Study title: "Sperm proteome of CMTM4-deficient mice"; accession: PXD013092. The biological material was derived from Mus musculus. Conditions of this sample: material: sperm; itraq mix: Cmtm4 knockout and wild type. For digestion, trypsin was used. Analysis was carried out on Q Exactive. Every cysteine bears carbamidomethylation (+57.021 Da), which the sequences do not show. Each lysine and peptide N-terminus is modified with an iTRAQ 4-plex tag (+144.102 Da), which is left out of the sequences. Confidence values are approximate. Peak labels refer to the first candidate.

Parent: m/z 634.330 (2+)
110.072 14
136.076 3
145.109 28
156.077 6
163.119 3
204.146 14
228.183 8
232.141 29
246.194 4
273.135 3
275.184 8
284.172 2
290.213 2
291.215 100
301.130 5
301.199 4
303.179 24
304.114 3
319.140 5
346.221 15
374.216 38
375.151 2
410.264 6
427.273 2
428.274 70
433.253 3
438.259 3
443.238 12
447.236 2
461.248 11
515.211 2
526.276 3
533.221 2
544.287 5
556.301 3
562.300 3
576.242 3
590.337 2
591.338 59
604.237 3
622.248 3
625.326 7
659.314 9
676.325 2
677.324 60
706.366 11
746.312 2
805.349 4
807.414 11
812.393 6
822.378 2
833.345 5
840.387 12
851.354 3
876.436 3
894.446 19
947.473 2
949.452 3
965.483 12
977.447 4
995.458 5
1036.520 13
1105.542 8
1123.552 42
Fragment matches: 291.215 is y1; 428.274 is y2; 591.338 is y3; 706.366 is y4; 807.414 is y5; 894.446 is y6; 965.483 is y7; 1036.520 is y8; 232.141 is b1; 303.179 is b2; 374.216 is b3; 461.248 is b4; 562.300 is b5; 677.324 is b6; 840.387 is b7; 977.447 is b8; 410.264 is y2-H2O; 876.436 is y6-H2O; 947.473 is y7-H2O; 443.238 is b4-H2O; 544.287 is b5-H2O; 659.314 is b6-H2O; 822.378 is b7-H2O; 204.146 is a1; 275.184 is a2; 346.221 is a3; 433.253 is a4; 812.393 is a7; 949.452 is a8; 625.326 is prec-H2O++; 273.135 is int. YH-CO; 301.130 is int. YH; 304.114 is int. STD; 375.151 is int. ASTD; 110.072 is imm(H); 136.076 is imm(Y); 145.109 is whole tag
Matches:
  SAASTDYHK | 0.99
Modifications: only the fixed ones | Theoretical neutral mass: 1266.6448 Da | Share of listed intensity explained: 83% | Bonds covered: 8 of 8 | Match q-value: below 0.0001 | Organism: Mus musculus | Neutral mass: 1266.645 Da | Residues the ladder does not order: none